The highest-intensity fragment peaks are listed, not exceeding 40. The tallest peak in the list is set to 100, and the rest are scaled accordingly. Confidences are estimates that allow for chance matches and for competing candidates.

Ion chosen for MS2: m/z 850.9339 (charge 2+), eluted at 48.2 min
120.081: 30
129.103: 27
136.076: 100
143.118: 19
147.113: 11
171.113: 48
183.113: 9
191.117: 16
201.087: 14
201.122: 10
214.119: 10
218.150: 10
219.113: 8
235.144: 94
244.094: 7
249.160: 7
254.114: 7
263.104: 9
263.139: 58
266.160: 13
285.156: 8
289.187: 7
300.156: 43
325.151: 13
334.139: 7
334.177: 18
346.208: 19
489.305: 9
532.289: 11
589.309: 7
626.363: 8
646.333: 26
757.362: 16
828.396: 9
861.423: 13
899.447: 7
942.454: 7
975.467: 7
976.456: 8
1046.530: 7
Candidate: VAEVNAAFDSAHKALSA (90%)
Molecular formula: C74H117N21O25
Calculated monoisotopic mass: 1699.8529 Da
Precursor mass error: +0.2 ppm
Share of listed intensity explained: 26%
Bonds covered: 5 of 16
Observed mass: 1699.853 Da
Residues the ladder does not order: V1-A2, V4-A7, F8-A11, K13-A17
Marked peaks: 120.08 immonium F | 143.12 a2 | 171.11 b2 | 285.16 internal VNA | 300.16 b3 | 334.14 internal AFD | 489.31 y5 | 626.36 y6 | 757.36 y15-NH3 2+ | 1046.53 y10
Apparently also in the isolation window: YVAFDENSQGGWGAAK (2+), giving 147.11 y1 | 218.15 y2 | 263.14 b2 | 289.19 y3 | 334.18 b3 | 346.21 y4 | 532.29 y5 | 589.31 y6 | 646.33 y7 | 861.42 y9 | 975.47 y10

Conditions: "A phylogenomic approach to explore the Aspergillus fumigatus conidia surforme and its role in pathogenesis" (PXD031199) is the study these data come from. Sample details: material: conidial surface peptides (trypsin shaving); medium: potato dextrose agar. The proteins were cleaved with trypsin. The instrument in this experiment was Q Exactive HF.